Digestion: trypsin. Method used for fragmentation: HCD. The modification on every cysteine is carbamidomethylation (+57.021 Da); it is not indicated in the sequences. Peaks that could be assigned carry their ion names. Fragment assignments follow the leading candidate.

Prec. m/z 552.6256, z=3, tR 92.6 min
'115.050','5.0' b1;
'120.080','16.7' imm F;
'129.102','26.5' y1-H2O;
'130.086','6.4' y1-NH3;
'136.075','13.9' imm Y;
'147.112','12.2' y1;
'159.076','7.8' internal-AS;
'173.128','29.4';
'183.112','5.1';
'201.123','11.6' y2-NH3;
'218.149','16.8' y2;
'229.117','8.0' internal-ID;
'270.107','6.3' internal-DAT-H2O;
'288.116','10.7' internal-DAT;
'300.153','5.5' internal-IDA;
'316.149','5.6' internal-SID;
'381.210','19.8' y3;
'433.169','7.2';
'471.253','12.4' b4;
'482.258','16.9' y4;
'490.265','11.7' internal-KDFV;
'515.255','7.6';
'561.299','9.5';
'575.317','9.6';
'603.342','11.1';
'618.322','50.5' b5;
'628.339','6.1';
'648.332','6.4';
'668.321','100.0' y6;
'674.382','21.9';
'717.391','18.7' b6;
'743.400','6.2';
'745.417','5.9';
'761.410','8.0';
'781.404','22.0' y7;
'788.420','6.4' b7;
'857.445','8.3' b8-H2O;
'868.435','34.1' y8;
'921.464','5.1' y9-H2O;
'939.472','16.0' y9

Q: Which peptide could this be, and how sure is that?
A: (carb)-ALKDFVASIDATYAK
Posterior probability: 0.99
Could also be: nothing close

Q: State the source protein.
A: DNA replication licensing factor MCM3 (MCM3, P25205), residues 79 to 93.